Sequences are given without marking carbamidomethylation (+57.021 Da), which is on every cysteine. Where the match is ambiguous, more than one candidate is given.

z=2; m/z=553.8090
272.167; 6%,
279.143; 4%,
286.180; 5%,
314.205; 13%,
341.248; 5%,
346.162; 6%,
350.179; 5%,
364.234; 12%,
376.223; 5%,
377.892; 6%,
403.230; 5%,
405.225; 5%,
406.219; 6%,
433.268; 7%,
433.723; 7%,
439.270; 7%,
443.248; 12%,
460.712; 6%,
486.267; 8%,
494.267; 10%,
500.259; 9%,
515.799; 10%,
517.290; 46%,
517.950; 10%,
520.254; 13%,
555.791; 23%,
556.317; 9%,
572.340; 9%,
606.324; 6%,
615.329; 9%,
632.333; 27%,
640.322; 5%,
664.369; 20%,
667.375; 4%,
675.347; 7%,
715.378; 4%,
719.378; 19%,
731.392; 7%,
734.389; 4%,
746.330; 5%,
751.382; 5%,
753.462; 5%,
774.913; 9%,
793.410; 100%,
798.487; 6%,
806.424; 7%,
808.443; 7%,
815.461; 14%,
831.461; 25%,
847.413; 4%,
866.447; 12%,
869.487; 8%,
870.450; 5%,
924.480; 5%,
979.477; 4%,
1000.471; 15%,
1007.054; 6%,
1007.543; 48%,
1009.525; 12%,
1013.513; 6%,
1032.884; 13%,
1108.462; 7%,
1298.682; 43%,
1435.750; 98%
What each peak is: [(517.290, "y(4)"), (664.369, "y(5) +F"), (793.410, "y(6) +E"), (1007.543, "y(7) +K(hib)"), (314.205, "b(2) +VK(hib)"), (443.248, "b(3) +E"), (831.461, "b(6) +FLQ")]
Candidate: VK(hib)EFLQEK
Estimated confidence: probable
Not ruled out: none
Mods: hydroxyisobutyrylation on K2 | Calculated mass: 1105.6019 Da | Precursor error: +1.4 ppm | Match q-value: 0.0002 | Measured neutral mass: 1105.603 Da

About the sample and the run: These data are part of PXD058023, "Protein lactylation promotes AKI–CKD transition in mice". The sample derives from Mus musculus. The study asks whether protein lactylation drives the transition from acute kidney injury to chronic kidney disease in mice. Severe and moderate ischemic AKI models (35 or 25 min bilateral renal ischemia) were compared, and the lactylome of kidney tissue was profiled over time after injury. Sample details: material: kidney. Cleaved with trypsin. Instrument = timsTOF Pro. The software merged each recognised isotope cluster into one peak at charge 1.